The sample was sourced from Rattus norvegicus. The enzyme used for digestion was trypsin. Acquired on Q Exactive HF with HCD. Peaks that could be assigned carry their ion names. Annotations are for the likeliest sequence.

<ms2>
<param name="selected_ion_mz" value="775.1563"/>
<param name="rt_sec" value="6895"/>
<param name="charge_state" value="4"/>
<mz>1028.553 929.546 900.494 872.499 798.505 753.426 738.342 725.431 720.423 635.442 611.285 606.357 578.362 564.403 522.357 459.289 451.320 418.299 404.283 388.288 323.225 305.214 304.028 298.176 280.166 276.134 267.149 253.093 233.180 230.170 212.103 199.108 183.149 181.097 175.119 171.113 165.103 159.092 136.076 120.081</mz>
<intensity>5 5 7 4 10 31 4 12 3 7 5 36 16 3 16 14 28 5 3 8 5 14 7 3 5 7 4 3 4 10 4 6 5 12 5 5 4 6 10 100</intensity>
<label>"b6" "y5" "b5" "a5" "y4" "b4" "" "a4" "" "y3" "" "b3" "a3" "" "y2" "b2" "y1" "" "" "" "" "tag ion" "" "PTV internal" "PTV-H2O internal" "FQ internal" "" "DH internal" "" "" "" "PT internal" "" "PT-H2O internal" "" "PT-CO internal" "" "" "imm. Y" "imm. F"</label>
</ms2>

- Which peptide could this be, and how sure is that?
  [TMTpro]-PGFFFQPTVFTDVEDHMYIAK[TMTpro]
Assignment confidence: 0.99

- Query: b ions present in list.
  b2, b3, b4, b5 and b6.